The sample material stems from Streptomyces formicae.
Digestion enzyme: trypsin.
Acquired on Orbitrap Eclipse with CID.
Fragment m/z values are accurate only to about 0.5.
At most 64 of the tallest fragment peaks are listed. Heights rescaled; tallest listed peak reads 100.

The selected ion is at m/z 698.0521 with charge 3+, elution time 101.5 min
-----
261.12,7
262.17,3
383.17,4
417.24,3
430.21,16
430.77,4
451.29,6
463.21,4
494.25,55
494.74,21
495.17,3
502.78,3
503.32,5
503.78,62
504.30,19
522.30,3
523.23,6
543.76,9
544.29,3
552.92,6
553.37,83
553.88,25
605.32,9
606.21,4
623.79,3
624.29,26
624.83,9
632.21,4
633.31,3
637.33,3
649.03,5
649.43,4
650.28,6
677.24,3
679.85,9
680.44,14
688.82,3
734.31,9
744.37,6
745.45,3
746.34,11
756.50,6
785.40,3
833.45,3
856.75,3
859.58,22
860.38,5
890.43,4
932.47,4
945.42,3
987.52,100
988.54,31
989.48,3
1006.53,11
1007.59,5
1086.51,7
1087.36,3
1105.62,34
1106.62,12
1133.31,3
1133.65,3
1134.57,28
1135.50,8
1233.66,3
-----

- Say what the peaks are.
  417.24 -> y3 | 430.21 -> b6++ | 494.25 -> y9++ | 503.78 -> b7++ | 543.76 -> y10++ | 553.37 -> b8++ | 605.32 -> y5 | 606.21 -> y5 M+1 | 632.21 -> b3 | 679.85 -> b11++ | 734.31 -> y6 | 744.37 -> b12++ | 746.34 -> b5 | 833.45 -> y7 | 859.58 -> b6 | 860.38 -> b6 M+1 | 890.43 -> y8 | 987.52 -> y9 | 988.54 -> y9 M+1 | 1006.53 -> b7 | 1007.59 -> b7 M+1 | 1086.51 -> y10 | 1087.36 -> y10 M+1 | 1105.62 -> b8 | 1106.62 -> b8 M+1 | 1233.66 -> y11

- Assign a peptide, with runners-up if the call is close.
  (+304.21)-VDLGGLFVPGVEGMELR
Posterior probability: 0.99

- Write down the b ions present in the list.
  b3, b5, b6, b7, b8, b11 and b12.

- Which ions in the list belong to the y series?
  y3, y5, y6, y7, y8, y9, y10 and y11.

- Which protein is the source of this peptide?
  DUF3710 domain-containing protein (KY5_5998, A0A291QHM4), residues 65 to 81 (not unique: other genes encoding it, 1).